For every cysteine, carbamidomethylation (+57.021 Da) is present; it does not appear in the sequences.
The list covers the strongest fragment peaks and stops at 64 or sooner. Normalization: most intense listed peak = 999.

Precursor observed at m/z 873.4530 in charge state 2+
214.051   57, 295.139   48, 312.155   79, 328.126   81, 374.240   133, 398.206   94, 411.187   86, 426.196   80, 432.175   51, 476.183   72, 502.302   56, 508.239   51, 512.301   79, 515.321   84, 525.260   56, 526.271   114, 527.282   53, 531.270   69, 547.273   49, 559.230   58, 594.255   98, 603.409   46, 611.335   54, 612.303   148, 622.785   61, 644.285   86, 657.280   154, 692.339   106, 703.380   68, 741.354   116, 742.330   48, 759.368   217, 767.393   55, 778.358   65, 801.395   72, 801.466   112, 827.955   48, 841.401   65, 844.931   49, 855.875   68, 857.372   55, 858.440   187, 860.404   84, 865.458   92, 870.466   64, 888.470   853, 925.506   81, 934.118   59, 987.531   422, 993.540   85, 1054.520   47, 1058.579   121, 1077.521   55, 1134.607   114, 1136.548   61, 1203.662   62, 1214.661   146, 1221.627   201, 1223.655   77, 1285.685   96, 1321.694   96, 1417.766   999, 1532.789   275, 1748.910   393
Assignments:
312.155: internal-DPV
398.206: a4
426.196: b4
508.239: b5-NH3
525.260: b5
612.303: b6
692.339: y6
741.354: b7-H2O
742.330: b7-NH3
759.368: b7
841.401: b8-NH3
858.440: b8
870.466: y8-H2O
888.470: y8
987.531: y9
1134.607: y10
1221.627: y11
1417.766: y13
1532.789: y14
Ranked matches:
1. VNDPVSFVPVTELSDK, probability 0.99
Modified residues: none | Precursor error: +1.8 ppm | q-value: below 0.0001 | Precursor neutral mass: 1744.891 Da

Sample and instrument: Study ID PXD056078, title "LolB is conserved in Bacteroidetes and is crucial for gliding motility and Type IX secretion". Sample organism: Flavobacterium johnsoniae. Proteolysis was carried out with trypsin. The instrument in this experiment was timsTOF Pro.